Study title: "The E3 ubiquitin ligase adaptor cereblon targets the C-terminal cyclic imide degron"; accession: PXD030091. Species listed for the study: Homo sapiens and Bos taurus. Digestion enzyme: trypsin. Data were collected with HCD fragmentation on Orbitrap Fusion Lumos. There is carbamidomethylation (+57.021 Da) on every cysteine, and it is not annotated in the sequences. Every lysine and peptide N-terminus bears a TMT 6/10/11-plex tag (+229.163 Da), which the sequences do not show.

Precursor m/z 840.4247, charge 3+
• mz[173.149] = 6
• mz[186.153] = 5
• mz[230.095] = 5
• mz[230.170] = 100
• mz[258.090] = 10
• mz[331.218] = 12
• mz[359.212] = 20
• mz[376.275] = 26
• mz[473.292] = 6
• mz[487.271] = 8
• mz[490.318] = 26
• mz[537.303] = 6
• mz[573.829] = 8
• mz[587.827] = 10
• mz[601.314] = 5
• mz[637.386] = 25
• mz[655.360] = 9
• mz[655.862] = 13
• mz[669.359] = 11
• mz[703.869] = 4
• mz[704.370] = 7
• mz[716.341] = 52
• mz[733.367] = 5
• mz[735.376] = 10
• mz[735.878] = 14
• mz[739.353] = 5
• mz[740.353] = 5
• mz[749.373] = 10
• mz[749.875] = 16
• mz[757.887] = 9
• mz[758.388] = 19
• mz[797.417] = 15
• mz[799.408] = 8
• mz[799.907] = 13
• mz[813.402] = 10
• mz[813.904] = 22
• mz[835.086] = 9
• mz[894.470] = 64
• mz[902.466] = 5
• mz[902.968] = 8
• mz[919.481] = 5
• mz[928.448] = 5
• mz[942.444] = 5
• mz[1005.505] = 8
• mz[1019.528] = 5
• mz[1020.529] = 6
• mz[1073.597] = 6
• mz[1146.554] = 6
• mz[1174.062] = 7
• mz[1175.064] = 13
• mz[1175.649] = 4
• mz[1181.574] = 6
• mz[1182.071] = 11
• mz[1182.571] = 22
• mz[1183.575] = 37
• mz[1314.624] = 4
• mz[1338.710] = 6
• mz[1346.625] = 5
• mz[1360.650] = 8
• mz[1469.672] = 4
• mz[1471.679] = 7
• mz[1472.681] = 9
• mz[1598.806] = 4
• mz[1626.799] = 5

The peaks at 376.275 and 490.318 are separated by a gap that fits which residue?
The gap comes to 114.043. The residue that fits is asparagine (N), residue mass 114.043.

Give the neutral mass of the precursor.
2518.252 Da = 3 × (m/z − 1.00728).

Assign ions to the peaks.
y1 (376.275), y2 (490.318), y3 (637.386), y4 (797.417), y5 (894.470), y10^2+ (902.466), b1 (359.212), b2 (487.271), b3 (601.314), b4 (716.341), b5 (1073.597), b5^2+ (537.303), b6^2+ (587.827), b7^2+ (669.359), b8^2+ (749.373), b9^2+ (813.402), y2-NH3 (473.292), y6-NH3 (1005.505), a1 (331.218), int PC-CO (230.095), int PC (258.090), tag ion (230.170), b8^2+ iso1 (749.875), y10^2+ iso1 (902.968)

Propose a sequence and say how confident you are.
{"EQNDKTYCQPCFNK": "99%"}

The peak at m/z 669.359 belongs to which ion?
mz=669.359; ion=b7^2+; description=the first 7 residues (EQNDKTY), charge 2+